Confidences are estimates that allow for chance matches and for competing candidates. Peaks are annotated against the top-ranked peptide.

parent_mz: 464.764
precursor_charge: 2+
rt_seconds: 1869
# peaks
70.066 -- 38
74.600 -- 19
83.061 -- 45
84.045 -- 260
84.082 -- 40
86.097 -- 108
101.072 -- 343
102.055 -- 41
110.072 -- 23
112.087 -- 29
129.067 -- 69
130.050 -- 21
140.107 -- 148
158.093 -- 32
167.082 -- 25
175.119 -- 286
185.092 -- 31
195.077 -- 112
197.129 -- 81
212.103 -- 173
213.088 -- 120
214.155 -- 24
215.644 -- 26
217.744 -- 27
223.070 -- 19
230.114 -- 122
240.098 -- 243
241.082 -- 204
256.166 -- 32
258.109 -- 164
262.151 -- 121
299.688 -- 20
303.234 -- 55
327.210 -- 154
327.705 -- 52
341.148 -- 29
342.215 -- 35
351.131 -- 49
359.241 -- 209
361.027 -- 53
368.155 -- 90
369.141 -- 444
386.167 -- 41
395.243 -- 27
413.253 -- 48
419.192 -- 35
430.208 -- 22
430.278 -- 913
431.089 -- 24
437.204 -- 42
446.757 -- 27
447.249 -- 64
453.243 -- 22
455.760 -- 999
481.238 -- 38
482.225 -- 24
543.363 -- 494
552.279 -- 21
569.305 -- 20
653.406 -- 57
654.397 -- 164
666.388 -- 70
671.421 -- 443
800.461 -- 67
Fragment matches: 175.119 y1 +R, 359.241 y2 +K(prop), 430.278 y3 +A, 543.363 y4 +I, 671.421 y5 +Q, 800.461 y6 +E, 258.109 b2 +QE, 386.167 b3 +Q, 158.093 y1-NH3, 342.215 y2-NH3, 413.253 y3-NH3, 654.397 y5-NH3, 240.098 b2-H2O, 241.082 b2-NH3, 368.155 b3-H2O, 369.141 b3-NH3, 481.238 b4-H2O, 482.225 b4-NH3, 552.279 b5-H2O, 101.072 a1, 230.114 a2, 455.760 prec-H2O++, 256.166 internal-AK(prop), 84.045 imm. E-H2O, 86.097 imm. L/I, 102.055 imm. E, 112.087 imm. R-NH3
Peptide call: QEQIAK(prop)R
Estimated probability: 0.90
Mods: propionylation on K6
Calculated mass: 927.5138 Da
Share of listed intensity explained: 75%
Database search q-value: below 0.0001
From protein: Small ribosomal subunit protein eS6 (RPS6, P62753)
Location: 225-231
Measured neutral mass: 927.513 Da
Stretches of unproven order: none

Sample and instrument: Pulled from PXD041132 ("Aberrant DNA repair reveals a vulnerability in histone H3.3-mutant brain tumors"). This one is from Homo sapiens. Peptides were produced with trypsin as the protease. Run on Q Exactive HF, fragmented with HCD.